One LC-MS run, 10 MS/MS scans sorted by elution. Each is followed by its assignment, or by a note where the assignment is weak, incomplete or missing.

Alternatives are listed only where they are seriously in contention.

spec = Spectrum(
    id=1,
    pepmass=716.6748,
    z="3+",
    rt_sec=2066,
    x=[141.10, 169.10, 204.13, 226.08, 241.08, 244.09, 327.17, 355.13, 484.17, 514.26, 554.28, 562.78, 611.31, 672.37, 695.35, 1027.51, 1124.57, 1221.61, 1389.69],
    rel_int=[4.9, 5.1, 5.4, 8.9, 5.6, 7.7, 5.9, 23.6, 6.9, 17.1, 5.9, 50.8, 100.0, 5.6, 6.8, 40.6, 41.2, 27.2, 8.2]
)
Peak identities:
141.10,internal AP-CO
169.10,internal AP
226.08,internal EN-H2O
241.08,b2-H2O
244.09,internal EN
327.17,internal SAPA
355.13,b3-H2O
484.17,b4-H2O
514.26,y8^2
554.28,y9-NH3^2
562.78,y9^2
611.31,y10^2
672.37,y5
695.35,y12^2
1027.51,y8
1124.57,y9
1221.61,y10
1389.69,y12
Call: EENEVSAPAPPPEEPNK(+57.02)EK - outside chance / EENEVSAPAPPPEEPNKE(+57.02)K - outside chance / EENEVSAPAPPPEEPNKEK(+57.02) - outside chance
The fragments leave the site open.

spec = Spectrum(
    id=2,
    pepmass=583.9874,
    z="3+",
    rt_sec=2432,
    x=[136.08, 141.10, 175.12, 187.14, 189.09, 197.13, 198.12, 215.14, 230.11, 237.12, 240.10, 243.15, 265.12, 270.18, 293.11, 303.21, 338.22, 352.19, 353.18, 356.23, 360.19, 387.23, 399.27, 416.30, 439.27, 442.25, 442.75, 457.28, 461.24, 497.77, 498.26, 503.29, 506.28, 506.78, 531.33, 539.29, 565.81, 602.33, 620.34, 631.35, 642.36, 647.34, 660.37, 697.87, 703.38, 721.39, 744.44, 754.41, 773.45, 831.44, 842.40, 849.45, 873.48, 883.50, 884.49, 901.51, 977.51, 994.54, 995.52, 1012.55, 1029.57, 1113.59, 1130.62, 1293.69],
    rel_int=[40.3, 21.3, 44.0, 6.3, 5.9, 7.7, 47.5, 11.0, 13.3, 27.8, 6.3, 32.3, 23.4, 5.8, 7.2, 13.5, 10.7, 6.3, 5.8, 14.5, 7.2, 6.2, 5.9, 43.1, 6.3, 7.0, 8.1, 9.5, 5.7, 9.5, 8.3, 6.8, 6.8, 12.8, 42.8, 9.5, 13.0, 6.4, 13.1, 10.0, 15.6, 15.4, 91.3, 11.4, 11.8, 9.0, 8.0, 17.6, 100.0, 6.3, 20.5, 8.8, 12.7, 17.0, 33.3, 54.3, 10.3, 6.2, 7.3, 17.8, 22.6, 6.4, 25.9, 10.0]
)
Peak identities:
136.08,imm. Y
175.12,y1
187.14,internal LT-CO
197.13,internal LT-H2O
215.14,internal LT
230.11,internal TQ
237.12,internal TY-CO
243.15,b2
265.12,internal TY
303.21,y2
338.22,b3-H2O
352.19,b6-H2O^2
356.23,b3
387.23,y6^2
399.27,y3-NH3
416.30,y3
439.27,b4-H2O
442.25,y7-H2O^2
442.75,y7-NH3^2
457.28,b4
506.28,y8-H2O^2
506.78,y8-NH3^2
531.33,y4
565.81,y9^2
602.33,b5-H2O
620.34,b5
642.36,y5-H2O
647.34,y10^2
660.37,y5
697.87,y11^2
703.38,b6-H2O
721.39,b6
754.41,y12^2
773.45,y6
831.44,b7-H2O
849.45,b7
883.50,y7-H2O
884.49,y7-NH3
901.51,y7
977.51,b8
1012.55,y8-NH3
1029.57,y8
1113.59,y9-NH3
1130.62,y9
1293.69,y10
Call: (+57.02)-GKLTYTQQLEDLKR - favoured

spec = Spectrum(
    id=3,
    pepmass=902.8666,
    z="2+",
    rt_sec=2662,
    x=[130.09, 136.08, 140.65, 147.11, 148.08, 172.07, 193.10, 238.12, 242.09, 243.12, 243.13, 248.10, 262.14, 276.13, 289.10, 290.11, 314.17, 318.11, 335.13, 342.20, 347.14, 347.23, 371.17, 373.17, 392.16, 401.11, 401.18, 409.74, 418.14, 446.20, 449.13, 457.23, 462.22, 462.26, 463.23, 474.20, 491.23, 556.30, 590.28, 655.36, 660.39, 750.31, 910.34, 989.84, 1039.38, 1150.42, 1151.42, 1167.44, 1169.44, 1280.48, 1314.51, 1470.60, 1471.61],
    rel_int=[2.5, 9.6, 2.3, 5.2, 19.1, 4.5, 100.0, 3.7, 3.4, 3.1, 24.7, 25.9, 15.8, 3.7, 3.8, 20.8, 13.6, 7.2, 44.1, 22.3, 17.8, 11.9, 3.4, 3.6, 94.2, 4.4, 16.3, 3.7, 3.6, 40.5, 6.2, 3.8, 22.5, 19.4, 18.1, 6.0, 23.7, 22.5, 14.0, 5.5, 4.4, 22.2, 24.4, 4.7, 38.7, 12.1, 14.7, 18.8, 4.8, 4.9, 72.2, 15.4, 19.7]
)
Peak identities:
130.09,y1-NH3
136.08,imm. Y
147.11,y1
172.07,internal NG
193.10,a1
262.14,y2
276.13,internal FQ
289.10,internal C(+57.02)Q
318.11,b2-NH3
335.13,b2
373.17,y3-H2O
392.16,b3
418.14,internal QEC(+57.02)
449.13,internal C(+57.02)C(+57.02)Q
462.22,y4
463.23,a4
474.20,b4-NH3
491.23,b4
590.28,y5
750.31,y6
910.34,y7
1039.38,y8
1150.42,y9-NH3
1151.42,y9-NH3+i
1167.44,y9
1314.51,y10
1470.60,y12
1471.61,y12+i
Call: (+57.02)-YNGVFQEC(+57.02)C(+57.02)QAEDK - uncertain

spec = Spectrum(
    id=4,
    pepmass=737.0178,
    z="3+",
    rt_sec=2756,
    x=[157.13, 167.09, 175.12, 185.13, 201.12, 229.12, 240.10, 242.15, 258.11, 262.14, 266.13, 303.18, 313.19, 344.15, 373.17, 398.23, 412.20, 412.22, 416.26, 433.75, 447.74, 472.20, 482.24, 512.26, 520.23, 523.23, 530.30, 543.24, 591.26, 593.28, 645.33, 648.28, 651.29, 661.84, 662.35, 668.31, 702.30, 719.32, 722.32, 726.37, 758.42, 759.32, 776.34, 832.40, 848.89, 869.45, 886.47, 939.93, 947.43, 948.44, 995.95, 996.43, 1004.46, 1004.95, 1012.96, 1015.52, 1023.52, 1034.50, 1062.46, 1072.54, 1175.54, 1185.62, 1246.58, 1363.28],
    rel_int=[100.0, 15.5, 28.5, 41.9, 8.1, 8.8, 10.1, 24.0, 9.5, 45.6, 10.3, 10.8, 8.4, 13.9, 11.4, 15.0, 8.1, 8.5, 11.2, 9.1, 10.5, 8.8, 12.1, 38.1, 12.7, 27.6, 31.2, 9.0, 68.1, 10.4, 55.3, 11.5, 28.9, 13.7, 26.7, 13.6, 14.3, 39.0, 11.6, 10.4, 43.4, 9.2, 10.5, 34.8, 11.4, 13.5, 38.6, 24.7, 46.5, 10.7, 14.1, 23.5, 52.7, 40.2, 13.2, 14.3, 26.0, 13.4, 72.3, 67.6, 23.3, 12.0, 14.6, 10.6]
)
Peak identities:
157.13,a2
185.13,b2
201.12,internal LD-CO
229.12,internal LD
240.10,internal QE-H2O
242.15,internal LQ
258.11,internal QE
262.14,y2
266.13,internal AH(+57.02)
313.19,b3
344.15,internal LDD
373.17,y3-H2O
472.20,internal DDLQ
482.24,b8^2
520.23,y4
523.23,internal QEAH(+57.02)
591.26,y5
702.30,y6-NH3
719.32,y6
832.40,y7
848.89,y14^2
939.93,y16-H2O^2
947.43,y8
1012.96,y17^2
1034.50,b9
1062.46,y9
1175.54,y10
1246.58,y11
Call: ALQEAH(+57.02)QQALDDLQAEEDK - favoured

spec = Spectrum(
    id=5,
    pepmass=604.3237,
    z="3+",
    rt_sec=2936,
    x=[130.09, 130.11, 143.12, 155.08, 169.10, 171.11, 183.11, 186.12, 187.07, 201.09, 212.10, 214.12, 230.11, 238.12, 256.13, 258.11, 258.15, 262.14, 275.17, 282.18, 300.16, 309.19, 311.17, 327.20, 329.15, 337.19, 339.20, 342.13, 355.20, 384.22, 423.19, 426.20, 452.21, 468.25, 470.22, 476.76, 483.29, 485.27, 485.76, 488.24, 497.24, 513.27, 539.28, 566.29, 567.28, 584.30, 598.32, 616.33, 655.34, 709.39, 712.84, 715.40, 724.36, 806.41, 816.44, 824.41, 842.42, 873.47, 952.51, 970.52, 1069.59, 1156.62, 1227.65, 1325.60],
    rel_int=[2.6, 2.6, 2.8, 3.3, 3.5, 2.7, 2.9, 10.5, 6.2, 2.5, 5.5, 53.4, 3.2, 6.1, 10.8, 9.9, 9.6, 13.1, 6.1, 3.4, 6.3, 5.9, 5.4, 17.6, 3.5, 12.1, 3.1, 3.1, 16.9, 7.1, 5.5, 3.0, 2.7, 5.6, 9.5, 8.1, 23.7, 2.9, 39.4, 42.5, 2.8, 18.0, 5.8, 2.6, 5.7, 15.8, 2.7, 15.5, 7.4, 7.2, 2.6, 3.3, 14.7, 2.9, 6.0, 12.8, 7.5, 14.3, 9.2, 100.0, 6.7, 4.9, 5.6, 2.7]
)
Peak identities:
130.09,y1-NH3
143.12,internal GL-CO
155.08,internal PG
171.11,internal GL
186.12,a2
187.07,internal GE
201.09,internal EA
212.10,internal AAS-H2O
214.12,b2
230.11,internal AAS
238.12,internal PGT-H2O
256.13,internal PGT
258.11,internal GEA
258.15,internal ASV
262.14,y2
300.16,y5-NH3^2
309.19,b3-H2O
327.20,b3
329.15,internal GEAA
337.19,internal KPE-H2O
342.13,internal PED
355.20,internal KPE
384.22,b4
470.22,y4-H2O
476.76,y9-H2O^2
483.29,internal PGTVK
485.27,a5
485.76,y9^2
488.24,y4
513.27,b5
566.29,b6-H2O
584.30,b6
598.32,parent-H2O^3
616.33,y5
655.34,b7
715.40,y6
724.36,b8-H2O
816.44,y7
824.41,b17-NH3^2
873.47,y8
952.51,y9-H2O
970.52,y9
1069.59,y10
1156.62,y11
1227.65,y12
Call: (+57.02)-VGLGEAASVPGTVKPEDK - favoured

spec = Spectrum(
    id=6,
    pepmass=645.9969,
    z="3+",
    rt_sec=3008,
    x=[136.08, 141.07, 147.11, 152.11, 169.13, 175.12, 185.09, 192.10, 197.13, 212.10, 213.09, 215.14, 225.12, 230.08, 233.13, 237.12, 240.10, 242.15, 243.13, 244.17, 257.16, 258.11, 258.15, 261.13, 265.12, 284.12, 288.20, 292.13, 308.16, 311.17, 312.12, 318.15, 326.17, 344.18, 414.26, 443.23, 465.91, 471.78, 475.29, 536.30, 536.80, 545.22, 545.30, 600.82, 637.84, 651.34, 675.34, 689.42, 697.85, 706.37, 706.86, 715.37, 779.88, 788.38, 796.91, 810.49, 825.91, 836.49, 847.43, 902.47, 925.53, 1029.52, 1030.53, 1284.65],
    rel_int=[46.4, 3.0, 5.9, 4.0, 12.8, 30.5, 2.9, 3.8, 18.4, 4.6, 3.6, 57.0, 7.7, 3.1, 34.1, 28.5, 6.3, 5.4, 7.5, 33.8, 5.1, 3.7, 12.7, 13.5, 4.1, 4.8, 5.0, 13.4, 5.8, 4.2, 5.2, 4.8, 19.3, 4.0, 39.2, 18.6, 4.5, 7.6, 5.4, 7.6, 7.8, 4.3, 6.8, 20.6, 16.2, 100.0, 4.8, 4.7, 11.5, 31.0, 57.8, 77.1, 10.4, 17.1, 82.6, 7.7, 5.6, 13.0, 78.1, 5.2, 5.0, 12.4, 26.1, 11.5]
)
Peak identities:
136.08,imm. Y
175.12,y1
215.14,a2
225.12,b2-H2O
237.12,internal TY-CO
243.13,b2
265.12,internal TY
288.20,y2
292.13,internal YQ
326.17,b3-H2O
344.18,b3
414.26,y6^2
471.78,y7^2
536.30,y8^2
536.80,y8^2+i
600.82,y9^2
651.34,y10^2
706.37,y11-H2O^2
706.86,y11-NH3^2
715.37,y11^2
796.91,y12^2
810.49,y6-NH3
847.43,y13^2
925.53,y7-NH3
1284.65,y10-NH3
Call: ELTYQTEEDRK(+27.99)NILR - uncertain / ELTYQTEEDRK(+27.99)NLLR - uncertain
The sequence fits with Ile and with Leu.

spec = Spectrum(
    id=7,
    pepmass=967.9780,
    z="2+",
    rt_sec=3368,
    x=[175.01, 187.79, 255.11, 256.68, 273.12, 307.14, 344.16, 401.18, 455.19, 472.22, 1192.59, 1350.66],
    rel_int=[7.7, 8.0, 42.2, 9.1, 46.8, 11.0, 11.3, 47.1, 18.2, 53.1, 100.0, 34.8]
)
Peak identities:
255.11,b2-H2O
273.12,b2
307.14,y2
344.16,b3
401.18,b4
455.19,b5-NH3
472.22,b5
1192.59,y11
1350.66,y13
Call: (+57.02)-NTAGAISAPSESTGTIIC(+57.02)K - uncertain

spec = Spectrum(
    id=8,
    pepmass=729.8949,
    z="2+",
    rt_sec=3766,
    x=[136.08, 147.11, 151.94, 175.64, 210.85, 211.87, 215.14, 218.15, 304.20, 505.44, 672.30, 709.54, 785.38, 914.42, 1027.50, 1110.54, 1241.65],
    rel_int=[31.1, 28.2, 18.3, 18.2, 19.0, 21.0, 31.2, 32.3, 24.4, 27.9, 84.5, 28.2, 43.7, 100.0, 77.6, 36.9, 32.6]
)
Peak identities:
147.11,y1
215.14,internal LT
218.15,y2
672.30,b5
785.38,b6
914.42,b7
1027.50,b8
1110.54,b9-H2O
Call: (+57.02)-RDIDDLELTLAK - uncertain

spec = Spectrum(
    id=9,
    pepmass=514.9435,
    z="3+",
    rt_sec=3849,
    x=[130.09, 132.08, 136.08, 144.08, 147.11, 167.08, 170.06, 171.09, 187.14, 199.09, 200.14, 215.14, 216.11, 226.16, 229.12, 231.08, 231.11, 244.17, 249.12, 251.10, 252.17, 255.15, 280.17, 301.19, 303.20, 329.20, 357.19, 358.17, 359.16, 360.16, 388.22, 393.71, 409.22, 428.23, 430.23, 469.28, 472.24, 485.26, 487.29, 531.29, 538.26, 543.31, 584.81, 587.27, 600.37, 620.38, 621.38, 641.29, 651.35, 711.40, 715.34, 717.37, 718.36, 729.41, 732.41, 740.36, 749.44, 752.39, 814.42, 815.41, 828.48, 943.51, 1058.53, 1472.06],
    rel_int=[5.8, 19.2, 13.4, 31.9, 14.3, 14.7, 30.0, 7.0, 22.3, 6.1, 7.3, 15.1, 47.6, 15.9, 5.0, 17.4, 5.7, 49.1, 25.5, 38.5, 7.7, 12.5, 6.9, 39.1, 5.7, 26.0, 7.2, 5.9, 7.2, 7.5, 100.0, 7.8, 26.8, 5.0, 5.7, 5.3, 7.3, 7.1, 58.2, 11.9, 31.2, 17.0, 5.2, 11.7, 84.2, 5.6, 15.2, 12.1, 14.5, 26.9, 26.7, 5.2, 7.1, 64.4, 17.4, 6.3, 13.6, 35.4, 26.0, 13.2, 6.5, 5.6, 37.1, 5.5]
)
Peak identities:
130.09,y1-NH3
147.11,y1
216.11,a1
226.16,y2-H2O
229.12,internal VE
244.17,y2
301.19,y3
329.20,a2
357.19,b2
358.17,b5^2
359.16,internal KDD
388.22,y4
469.28,y5-H2O
472.24,internal LKDD
487.29,y5
584.81,y11-H2O^2
600.37,y6
711.40,y7-H2O
715.34,b5
729.41,y7
828.48,y8
943.51,y9
1058.53,y10
Call: (+57.02)-WLKDDVELVSGPK - favoured

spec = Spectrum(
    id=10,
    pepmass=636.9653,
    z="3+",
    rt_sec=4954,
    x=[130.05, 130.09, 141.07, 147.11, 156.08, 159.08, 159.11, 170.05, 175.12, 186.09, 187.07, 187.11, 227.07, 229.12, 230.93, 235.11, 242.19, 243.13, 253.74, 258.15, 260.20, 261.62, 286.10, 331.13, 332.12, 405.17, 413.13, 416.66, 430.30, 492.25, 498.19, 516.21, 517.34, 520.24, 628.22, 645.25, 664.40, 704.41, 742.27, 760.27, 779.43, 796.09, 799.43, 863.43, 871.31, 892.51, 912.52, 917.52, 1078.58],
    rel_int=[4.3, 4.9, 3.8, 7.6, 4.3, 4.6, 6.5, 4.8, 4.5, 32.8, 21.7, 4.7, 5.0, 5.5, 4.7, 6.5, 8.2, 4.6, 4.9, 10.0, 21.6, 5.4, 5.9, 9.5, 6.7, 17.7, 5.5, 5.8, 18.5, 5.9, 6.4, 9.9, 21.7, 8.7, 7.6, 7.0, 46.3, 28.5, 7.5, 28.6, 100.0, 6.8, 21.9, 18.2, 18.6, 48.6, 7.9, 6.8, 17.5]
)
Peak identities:
130.09,y1-NH3
147.11,y1
159.08,internal GE-CO
186.09,internal GQ
187.07,internal GE
229.12,internal LD
235.11,internal FS
242.19,y2-H2O
243.13,internal EL
258.15,internal SGL
260.20,y2
331.13,b3
430.30,y4
498.19,b5-H2O
516.21,b5
517.34,y5
628.22,b6-NH3
645.25,b6
664.40,y6
742.27,b7-H2O
760.27,b7
779.43,y7
871.31,b9-NH3
892.51,y8
1078.58,y10
Call: (+57.02)-SGEGQEDAGELDFSGLLK - favoured / SGE(+57.02)GQEDAGELDFSGLLK - outside chance
The fragments leave the site open.

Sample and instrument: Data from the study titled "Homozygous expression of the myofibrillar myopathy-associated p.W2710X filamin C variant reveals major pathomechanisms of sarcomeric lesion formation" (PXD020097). Sample organism: Mus musculus. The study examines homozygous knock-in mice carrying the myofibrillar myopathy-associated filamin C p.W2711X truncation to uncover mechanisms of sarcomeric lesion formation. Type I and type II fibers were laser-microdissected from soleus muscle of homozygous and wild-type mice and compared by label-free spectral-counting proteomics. Sample conditions: material: soleus muscle fiber sarcoplasm, laser-microdissected; extract: tryptic digest. The digesting enzyme was trypsin. Data were collected on Q Exactive.